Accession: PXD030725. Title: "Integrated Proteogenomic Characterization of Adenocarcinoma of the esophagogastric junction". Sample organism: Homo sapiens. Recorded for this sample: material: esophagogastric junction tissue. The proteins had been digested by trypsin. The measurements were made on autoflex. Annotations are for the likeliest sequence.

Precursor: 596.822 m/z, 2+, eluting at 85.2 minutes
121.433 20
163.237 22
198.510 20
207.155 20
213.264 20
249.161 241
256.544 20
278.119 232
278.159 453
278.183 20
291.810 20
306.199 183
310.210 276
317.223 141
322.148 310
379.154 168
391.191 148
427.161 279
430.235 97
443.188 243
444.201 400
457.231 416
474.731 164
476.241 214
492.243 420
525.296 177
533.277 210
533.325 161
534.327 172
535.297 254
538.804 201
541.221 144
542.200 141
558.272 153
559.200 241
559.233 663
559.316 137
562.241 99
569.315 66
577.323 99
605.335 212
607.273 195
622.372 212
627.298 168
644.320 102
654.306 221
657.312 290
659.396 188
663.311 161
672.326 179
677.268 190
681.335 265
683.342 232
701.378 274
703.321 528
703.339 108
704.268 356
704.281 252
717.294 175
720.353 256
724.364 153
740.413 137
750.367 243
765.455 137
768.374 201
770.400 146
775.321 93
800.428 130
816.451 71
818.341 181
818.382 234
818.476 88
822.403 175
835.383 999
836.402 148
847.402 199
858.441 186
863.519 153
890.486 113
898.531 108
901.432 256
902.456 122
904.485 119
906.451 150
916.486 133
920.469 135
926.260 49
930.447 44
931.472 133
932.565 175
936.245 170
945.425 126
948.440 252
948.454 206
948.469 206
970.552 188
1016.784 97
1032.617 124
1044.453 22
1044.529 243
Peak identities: y8 916.486; b3 391.191; b4 492.243; b5 605.335; b6 720.353; b7 835.383; b8 948.469; b6-NH3 703.321; b7-NH3 818.341; b8-H2O 930.447; b9-NH3 1044.529; a2 249.161; a8 920.469
First choice: LYNTLDDLLL
Confidence: 0.99
Next best: none in contention
Calculated mass: 1191.6387 Da
Explained intensity: 20%
Bonds covered: 7 of 9
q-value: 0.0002
From protein: Olfactomedin-4 (OLFM4, Q6UX06)
Position in protein: 305-314
Species: Homo sapiens
Observed mass: 1191.629 Da
Termini: one end was not made by the enzyme